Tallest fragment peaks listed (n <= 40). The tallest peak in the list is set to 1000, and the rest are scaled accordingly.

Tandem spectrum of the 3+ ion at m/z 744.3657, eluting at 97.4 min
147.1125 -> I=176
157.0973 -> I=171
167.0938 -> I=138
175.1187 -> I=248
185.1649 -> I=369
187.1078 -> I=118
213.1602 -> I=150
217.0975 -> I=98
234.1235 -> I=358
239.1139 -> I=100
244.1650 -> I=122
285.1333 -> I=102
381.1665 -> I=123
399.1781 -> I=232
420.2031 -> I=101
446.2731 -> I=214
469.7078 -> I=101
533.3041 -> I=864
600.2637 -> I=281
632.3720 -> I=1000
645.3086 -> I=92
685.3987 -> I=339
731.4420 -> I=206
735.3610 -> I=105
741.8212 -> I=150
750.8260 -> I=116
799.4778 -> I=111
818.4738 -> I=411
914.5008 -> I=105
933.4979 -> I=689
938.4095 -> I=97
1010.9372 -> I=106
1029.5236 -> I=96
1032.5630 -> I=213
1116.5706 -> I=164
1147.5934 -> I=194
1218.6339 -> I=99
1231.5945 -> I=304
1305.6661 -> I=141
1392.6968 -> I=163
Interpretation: NFHFVH[Carbamidomethyl]SSADVDSVVSGTLR [90%]
Formula: C97H147N29O32; Precursor error: -0.6 ppm; Share of listed intensity explained: 68%; Bond coverage: 14 of 19; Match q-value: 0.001; Residues the ladder does not order: N1-H3, F4-V5, G17-L19
Explained peaks:
* 632.3720 = y6
* 533.3041 = y5
* 933.4979 = y9
* 818.4738 = y8
* 234.1235 = a2
* 600.2637 = b10²⁺
* 175.1187 = y1
* 399.1781 = b3
* 446.2731 = y4
* 1032.5630 = y10
* 731.4420 = y7
* 1147.5934 = y11
* 1392.6968 = y14
* 741.8212 = b13-H2O²⁺
* 1305.6661 = y13
* 381.1665 = b3-H2O
* 187.1078 = internal SV
* 750.8260 = b13²⁺
* 285.1333 = internal FH
* 420.2031 = b6²⁺
* 1218.6339 = y12
* 645.3086 = b5

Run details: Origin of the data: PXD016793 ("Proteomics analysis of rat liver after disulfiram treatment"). The sample was sourced from Rattus norvegicus. Enzymatic digestion was performed using trypsin. The measurements used Q Exactive as the mass spectrometer and HCD for fragmentation.